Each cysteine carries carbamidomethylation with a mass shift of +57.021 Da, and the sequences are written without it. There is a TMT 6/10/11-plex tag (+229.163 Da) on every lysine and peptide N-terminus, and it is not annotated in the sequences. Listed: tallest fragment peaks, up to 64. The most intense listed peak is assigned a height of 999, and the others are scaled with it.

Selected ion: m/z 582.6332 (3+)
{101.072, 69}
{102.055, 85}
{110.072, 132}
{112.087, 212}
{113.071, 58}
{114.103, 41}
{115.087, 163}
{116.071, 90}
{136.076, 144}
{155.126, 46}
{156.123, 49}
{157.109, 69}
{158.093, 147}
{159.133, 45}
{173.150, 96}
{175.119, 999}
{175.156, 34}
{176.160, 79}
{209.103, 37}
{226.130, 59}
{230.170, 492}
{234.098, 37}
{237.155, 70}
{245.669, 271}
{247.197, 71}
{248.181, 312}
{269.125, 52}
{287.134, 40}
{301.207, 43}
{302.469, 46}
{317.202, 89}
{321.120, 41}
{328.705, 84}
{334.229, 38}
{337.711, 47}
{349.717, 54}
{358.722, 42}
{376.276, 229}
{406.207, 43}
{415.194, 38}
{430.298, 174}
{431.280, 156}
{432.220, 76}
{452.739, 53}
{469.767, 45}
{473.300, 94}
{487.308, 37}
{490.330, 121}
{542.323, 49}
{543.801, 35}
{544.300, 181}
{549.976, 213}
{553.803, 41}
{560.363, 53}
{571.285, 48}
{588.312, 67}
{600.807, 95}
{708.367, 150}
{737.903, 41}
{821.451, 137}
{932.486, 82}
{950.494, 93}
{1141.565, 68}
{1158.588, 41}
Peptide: SRS[+79.9663]RELYLQER
Confidence: 0.99
Modified residues: phosphorylation on S3
Molecular formula: C68[13C]4H122N22[15N]O25P
Error: -2.7 ppm
Assigned peaks: [(175.119, "y1+"), (230.170, "whole tag"), (549.976, "prec-H3PO4+++"), (112.087, "imm. R-NH3"), (708.367, "y5+"), (158.093, "y1-NH3+"), (136.076, "imm. Y"), (821.451, "y6+"), (473.300, "b2+"), (950.494, "y7+"), (317.202, "b1+"), (102.055, "imm. E"), (932.486, "y7-H2O+"), (432.220, "y3+"), (237.155, "b2++"), (157.109, "y1-H2O+"), (101.072, "imm. Q"), (588.312, "y9-H3PO4++"), (349.717, "b4-H3PO4++"), (542.323, "b3-H3PO4+"), (553.803, "y8++"), (287.134, "y2-NH3+"), (415.194, "y3-NH3+")]

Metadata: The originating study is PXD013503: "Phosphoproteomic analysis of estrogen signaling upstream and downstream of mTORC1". organism=Homo sapiens. Conditions of this sample: strain: MCF-7; material: cells; mixed conditions: estrogen; estrogen plus rapamycin. Mass spectrometer: Q Exactive.